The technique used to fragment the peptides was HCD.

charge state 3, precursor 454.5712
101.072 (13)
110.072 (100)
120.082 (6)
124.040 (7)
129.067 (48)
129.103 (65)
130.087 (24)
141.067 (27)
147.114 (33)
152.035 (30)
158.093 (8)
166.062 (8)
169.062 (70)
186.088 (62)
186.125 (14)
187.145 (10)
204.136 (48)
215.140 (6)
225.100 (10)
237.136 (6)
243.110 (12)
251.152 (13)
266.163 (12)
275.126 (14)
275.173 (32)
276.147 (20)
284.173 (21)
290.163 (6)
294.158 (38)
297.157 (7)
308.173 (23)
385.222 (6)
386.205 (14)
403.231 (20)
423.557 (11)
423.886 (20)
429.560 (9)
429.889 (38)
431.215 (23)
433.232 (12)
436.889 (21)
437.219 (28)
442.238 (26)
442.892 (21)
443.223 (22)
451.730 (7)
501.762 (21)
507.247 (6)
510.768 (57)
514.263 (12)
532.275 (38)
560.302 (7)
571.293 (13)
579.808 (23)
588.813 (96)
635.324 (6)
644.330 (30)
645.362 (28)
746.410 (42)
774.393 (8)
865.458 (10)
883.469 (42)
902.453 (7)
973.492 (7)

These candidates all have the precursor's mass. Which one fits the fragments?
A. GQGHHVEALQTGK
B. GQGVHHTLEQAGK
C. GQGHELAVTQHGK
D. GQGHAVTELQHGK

Choice B (GQGVHHTLEQAGK). Matched ions (b and y): 8 for A, 14 for B, 6 for C and 6 for D.

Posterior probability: 0.99
Identified fragments: {"imm. Q": 101.072, "imm. H": 110.072, "internal-AG": 129.067, "y1-H2O": 129.103, "y1-NH3": 130.087, "y1": 147.114, "a2": 158.093, "b2-NH3": 169.062, "b2": 186.088, "y2-H2O": 186.125, "internal-TL-CO": 187.145, "y2": 204.136, "internal-TL": 215.140, "b3-H2O": 225.100, "internal-VH": 237.136, "b3": 243.110, "internal-HH": 275.126, "y3": 275.173, "internal-GVH": 294.158, "y4-H2O": 385.222, "y4-NH3": 386.205, "y4": 403.231, "internal-GVHH": 431.215, "y8-H2O 2+": 433.232, "y8 2+": 442.238, "y9-H2O 2+": 501.762, "y9 2+": 510.768, "y5-H2O": 514.263, "y5": 532.275, "y10 2+": 560.302, "y11-H2O 2+": 579.808, "y11 2+": 588.813, "y12-NH3 2+": 644.330, "y6": 645.362, "y7": 746.410, "y8-H2O": 865.458, "y8": 883.469}